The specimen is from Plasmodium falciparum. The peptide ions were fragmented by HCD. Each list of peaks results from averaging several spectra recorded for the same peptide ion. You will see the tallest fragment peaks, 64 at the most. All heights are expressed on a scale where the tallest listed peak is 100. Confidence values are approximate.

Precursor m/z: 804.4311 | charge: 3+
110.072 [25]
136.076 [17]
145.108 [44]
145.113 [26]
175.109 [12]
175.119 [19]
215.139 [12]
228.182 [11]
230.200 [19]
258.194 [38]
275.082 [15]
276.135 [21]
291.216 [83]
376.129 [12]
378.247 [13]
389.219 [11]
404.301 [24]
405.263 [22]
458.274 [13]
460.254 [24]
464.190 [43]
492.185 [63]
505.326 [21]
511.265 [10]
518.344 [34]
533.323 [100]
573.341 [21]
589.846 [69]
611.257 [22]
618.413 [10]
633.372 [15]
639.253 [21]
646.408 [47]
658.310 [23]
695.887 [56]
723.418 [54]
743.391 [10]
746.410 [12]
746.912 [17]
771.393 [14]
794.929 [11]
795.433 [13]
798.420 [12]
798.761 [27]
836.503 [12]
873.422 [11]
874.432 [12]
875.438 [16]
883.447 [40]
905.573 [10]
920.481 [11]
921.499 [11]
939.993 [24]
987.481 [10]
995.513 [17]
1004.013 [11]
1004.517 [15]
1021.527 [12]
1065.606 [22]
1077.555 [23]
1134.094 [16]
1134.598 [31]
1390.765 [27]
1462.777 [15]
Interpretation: [iTRAQ4plex]-LFQIC[Carbamidomethyl]NTPDIC[Carbamidomethyl]K[iTRAQ4plex]DNIK[iTRAQ4plex]
Conf.: confident, 99%
Modified residues: an iTRAQ 4-plex tag on the N-terminus, carbamidomethylation on C5, carbamidomethylation on C11, an iTRAQ 4-plex tag on K12 and an iTRAQ 4-plex tag on K16
Theoretical neutral mass: 2410.2714 Da
Share of listed intensity explained: 60%
Peak assignments:
291.216  y1
404.301  y2
518.344  y3
633.372  y4
905.573  y5
1065.606  y6
589.846  y7(2+)
1390.765  y9
695.887  y9(2+)
746.410  y10(2+)
883.447  y12(2+)
939.993  y13(2+)
1004.013  y14(2+)
1077.555  y15(2+)
258.194  b1
405.263  b2
533.323  b3
646.408  b4
920.481  b6
1021.527  b7
230.200  a1
505.326  a3
618.413  a4
798.761  precursor-NH3(3+)
275.082  internal C[Carbamidomethyl]N
276.135  internal FQ
376.129  internal C[Carbamidomethyl]NT
389.219  internal FQI
873.422  internal PDIC[Carbamidomethyl]K[iTRAQ4plex]D
145.108  intact tag
746.912  y10(2+) 13C
874.432  internal PDIC[Carbamidomethyl]K[iTRAQ4plex]D 13C
921.499  b6 13C
1004.517  y14(2+) 13C